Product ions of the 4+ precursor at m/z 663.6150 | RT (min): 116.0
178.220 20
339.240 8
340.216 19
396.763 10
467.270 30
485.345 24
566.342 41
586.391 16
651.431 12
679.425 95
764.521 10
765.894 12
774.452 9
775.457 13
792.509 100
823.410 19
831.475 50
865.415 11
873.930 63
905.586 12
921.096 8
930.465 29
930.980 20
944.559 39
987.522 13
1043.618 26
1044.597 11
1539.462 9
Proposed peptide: RPNVVLLLTDDQDEVLGGMTPLKK (99%)
PTMs: none | Elemental formula: C116H199N31O37S | Theoretical neutral mass: 2650.4364 Da | Precursor error: -2.1 ppm | Cleavages seen: 13 of 23 | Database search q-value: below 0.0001 | Protein match: N-acetylglucosamine-6-sulfatase (GNS, P15586) | Position in protein: 46-69 | Organism: Homo sapiens | Neutral mass: 2650.431 Da | Order taken from the database: R1-V4, D11-E14, G18-M19, P21-K24
Fragment ions: [(339.240, "int. PLK"), (340.216, "b6 2+"), (467.270, "b4"), (485.345, "y4"), (566.342, "b5"), (586.391, "y5"), (651.431, "a6"), (679.425, "b6"), (765.894, "y14 2+"), (774.452, "y7"), (792.509, "b7"), (823.410, "y15 2+"), (831.475, "y8"), (865.415, "y16-NH3 2+"), (873.930, "y16 2+"), (905.586, "b8"), (930.465, "y17 2+"), (930.980, "b17-NH3 2+"), (944.559, "y9"), (1043.618, "y10")]

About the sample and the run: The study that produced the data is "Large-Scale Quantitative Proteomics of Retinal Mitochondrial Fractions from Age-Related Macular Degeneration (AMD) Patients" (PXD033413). Derived from Homo sapiens. Experimental condition: material: retinal pigment epithelium, organelle-enriched fraction; clinical group: no AMD (Minnesota Grading System stage 1). Protease: trypsin. MS used: Orbitrap Fusion Lumos.